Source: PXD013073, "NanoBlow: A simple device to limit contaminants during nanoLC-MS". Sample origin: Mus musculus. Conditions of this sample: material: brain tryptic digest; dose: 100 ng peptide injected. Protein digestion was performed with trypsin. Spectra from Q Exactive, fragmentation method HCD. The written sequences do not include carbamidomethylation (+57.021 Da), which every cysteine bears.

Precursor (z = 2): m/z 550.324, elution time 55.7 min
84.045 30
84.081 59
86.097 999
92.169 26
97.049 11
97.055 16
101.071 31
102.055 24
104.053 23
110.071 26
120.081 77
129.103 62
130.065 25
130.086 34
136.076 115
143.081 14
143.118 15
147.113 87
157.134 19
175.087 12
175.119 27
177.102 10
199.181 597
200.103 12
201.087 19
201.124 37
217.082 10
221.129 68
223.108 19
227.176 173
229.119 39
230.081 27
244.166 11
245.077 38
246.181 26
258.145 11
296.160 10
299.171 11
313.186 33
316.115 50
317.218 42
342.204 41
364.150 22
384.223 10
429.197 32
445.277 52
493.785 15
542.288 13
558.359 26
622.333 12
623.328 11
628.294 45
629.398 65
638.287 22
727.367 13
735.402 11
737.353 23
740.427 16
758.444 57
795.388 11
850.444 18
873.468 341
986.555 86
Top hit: LLDEAIQAVK
Assignment confidence: very strong
Modified residues: none | Molecular formula: C49H86N12O16 | Calculated monoisotopic mass: 1098.6285 Da | From protein: Vacuolar protein sorting-associated protein 35 (Vps35, Q9EQH3) | Position in protein: 15-24
Identified fragments: 84.045 is imm(E-H2O), 84.081 is imm(K-NH3), 86.097 is imm(L/I), 101.071 is imm(Q), 102.055 is imm(E), 129.103 is y1-H2O, 130.086 is y1-NH3, 147.113 is y1, 199.181 is a2, 200.103 is int QA, 201.087 is int EA, 201.124 is int LD-CO, 217.082 is int DE-CO, 227.176 is b2, 229.119 is int LD, 245.077 is int DE, 246.181 is y2, 299.171 is int QAV, 313.186 is int AIQ, 316.115 is int DEA, 317.218 is y3, 342.204 is b3, 384.223 is int AIQA, 429.197 is int LDEA, 445.277 is y4, 493.785 is y9^2, 542.288 is b5, 558.359 is y5, 629.398 is y6, 740.427 is y7-H2O, 758.444 is y7, 873.468 is y8, 986.555 is y9